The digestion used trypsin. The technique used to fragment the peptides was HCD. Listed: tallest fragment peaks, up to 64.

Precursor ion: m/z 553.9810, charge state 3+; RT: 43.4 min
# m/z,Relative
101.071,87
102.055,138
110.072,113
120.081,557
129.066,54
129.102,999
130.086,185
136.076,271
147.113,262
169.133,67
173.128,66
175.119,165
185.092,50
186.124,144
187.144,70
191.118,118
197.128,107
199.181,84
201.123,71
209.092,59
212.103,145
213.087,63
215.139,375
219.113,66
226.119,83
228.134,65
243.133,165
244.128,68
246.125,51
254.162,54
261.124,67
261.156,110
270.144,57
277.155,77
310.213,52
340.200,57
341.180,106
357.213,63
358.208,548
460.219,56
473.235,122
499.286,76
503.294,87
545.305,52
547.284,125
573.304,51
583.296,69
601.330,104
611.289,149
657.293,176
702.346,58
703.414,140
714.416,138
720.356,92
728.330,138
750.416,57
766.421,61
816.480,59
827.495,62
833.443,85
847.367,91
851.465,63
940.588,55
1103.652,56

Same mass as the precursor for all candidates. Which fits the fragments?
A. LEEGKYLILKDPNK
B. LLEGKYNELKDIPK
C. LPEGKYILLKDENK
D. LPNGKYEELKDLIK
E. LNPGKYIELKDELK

LEEGKYLILKDPNK, candidate A. Per candidate, the matched b and y ions number 12 for A, 1 for B, 2 for C, 2 for D and 2 for E.

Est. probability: 0.99
Assigned peaks:
* 102.055 = imm. E
* 129.102 = y1-H2O
* 130.086 = y1-NH3
* 136.076 = imm. Y
* 147.113 = y1
* 215.139 = a2
* 243.133 = b2
* 244.128 = y2-NH3
* 261.156 = y2
* 270.144 = b5-H2O 2+
* 340.200 = y3-H2O
* 341.180 = y3-NH3
* 357.213 = internal-LKD
* 358.208 = y3
* 473.235 = y4
* 601.330 = y5
* 702.346 = b6-H2O
* 714.416 = y6
* 720.356 = b6
* 827.495 = y7
* 833.443 = b7
* 940.588 = y8
* 1103.652 = y9